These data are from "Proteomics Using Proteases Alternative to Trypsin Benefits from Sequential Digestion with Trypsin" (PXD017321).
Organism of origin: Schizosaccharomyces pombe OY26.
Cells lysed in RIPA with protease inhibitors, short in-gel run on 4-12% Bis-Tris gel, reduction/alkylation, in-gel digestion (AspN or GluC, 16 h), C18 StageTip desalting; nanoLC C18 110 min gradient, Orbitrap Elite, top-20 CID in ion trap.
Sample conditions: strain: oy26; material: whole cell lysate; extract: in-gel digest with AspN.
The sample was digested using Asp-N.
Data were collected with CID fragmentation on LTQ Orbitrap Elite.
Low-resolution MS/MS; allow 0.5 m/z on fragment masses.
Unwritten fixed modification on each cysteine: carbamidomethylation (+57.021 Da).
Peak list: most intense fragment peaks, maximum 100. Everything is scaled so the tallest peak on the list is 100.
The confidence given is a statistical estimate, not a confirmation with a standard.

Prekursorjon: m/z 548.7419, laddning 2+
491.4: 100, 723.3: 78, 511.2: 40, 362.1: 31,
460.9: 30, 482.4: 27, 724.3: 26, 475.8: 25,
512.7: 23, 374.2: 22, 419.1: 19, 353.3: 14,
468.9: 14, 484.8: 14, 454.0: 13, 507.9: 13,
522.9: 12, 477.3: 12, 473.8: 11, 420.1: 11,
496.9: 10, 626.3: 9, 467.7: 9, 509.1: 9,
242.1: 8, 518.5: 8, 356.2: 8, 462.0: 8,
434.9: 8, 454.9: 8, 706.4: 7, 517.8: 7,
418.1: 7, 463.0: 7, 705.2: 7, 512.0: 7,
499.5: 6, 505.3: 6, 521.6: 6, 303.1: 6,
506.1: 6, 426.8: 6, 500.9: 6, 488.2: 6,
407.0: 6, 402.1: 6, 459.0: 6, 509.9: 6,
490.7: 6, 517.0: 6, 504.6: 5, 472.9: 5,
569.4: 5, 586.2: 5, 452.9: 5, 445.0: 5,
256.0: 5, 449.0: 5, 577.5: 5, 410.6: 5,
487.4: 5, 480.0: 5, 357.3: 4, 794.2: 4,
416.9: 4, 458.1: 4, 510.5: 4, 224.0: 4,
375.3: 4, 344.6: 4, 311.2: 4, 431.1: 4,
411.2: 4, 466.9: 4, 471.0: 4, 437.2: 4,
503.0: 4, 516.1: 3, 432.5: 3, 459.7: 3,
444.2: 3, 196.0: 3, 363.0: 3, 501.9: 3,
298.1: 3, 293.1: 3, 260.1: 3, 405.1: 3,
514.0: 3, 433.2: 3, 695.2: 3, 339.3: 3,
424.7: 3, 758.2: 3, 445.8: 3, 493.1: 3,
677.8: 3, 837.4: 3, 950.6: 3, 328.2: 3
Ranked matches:
1) DGSNPDHARQ	firm
Precursor mass error: -0.1 ppm
Matched intensity: 46%
Cleavages seen: 7 of 9
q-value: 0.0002
Protein match: Catalase (cta1, P55306)
Protein positions: 240-249
Fragment assignments: b3-H2O at 242.1 | b3 at 260.1 | y2 at 303.1 | y6-H2O++ or b7-H2O++ at 353.3 | y3-H2O at 356.2 | y6++ or b7++ at 362.1 | y3 or b4 at 374.2 | y7++ at 419.1 | b9++ at 475.8 | y9-H2O++ at 482.4 | y9++ at 491.4 | y4 at 511.2 | b6 at 586.2 | y5 at 626.3 | b7-H2O at 705.2 | y6 at 723.3 | y6 isotope at 724.3 | b8 at 794.2 | y7 at 837.4